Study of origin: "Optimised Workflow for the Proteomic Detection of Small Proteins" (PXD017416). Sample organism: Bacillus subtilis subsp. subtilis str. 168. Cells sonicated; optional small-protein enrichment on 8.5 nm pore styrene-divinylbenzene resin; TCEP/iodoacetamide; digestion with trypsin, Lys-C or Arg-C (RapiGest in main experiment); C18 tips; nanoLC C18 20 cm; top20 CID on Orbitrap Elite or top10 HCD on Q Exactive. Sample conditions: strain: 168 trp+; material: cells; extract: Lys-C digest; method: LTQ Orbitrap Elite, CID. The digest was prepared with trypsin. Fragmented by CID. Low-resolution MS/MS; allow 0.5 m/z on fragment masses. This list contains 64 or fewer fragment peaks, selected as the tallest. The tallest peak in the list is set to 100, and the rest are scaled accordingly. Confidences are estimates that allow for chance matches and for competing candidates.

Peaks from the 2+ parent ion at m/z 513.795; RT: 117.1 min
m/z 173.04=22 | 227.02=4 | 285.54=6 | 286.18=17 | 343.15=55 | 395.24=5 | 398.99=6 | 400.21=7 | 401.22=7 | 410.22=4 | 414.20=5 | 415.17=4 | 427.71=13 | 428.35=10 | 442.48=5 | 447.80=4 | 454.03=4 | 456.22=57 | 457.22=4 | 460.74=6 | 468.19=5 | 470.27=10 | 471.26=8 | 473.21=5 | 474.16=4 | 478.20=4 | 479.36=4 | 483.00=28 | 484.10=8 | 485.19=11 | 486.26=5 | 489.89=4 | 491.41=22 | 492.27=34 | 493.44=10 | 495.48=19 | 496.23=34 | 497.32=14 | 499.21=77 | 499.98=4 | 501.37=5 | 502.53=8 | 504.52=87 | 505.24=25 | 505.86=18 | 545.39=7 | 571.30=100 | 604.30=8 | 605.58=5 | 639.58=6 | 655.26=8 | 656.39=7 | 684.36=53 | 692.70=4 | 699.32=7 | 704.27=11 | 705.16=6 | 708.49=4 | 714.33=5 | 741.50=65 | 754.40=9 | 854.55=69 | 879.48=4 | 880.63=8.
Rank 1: (carb)-ELGIDLPVK 85%
Backbone bonds with an ion: 3 of 8 | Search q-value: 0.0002 | Source protein: Surfactin synthase subunit 3 (srfAC, Q08787) | Protein positions: 1016-1024 | Taxon: Bacillus subtilis | Precursor neutral mass: 1025.575 Da | Order not fixed by the main ion series: G3-I4, D5-K9
Marked peaks:
m/z 173.04=22 [b(1)] | 227.02=4 [?] | 285.54=6 [?] | 286.18=17 [b(2) or y(5)++] | 343.15=55 [b(3) or y(3)] | 395.24=5 [?] | 398.99=6 [?] | 400.21=7 [?] | 401.22=7 [?] | 410.22=4 [?] | 414.20=5 [?] | 415.17=4 [?] | 427.71=13 [y(8)++] | 428.35=10 [?] | 442.48=5 [?] | 447.80=4 [?] | 454.03=4 [?] | 456.22=57 [y(4) or b(4)] | 457.22=4 [?] | 460.74=6 [?] | 468.19=5 [?] | 470.27=10 [?] | 471.26=8 [?] | 473.21=5 [?] | 474.16=4 [?] | 478.20=4 [?] | 479.36=4 [?] | 483.00=28 [?] | 484.10=8 [?] | 485.19=11 [?] | 486.26=5 [?] | 489.89=4 [?] | 491.41=22 [?] | 492.27=34 [?] | 493.44=10 [?] | 495.48=19 [?] | 496.23=34 [?] | 497.32=14 [?] | 499.21=77 [?] | 499.98=4 [?] | 501.37=5 [?] | 502.53=8 [?] | 504.52=87 [prec-H2O++] | 505.24=25 [?] | 505.86=18 [?] | 545.39=7 [?] | 571.30=100 [y(5)] | 604.30=8 [?] | 605.58=5 [?] | 639.58=6 [?] | 655.26=8 [?] | 656.39=7 [?] | 684.36=53 [y(6) or b(6)] | 692.70=4 [?] | 699.32=7 [?] | 704.27=11 [?] | 705.16=6 [?] | 708.49=4 [?] | 714.33=5 [?] | 741.50=65 [y(7)] | 754.40=9 [?] | 854.55=69 [y(8)] | 879.48=4 [?] | 880.63=8 [?].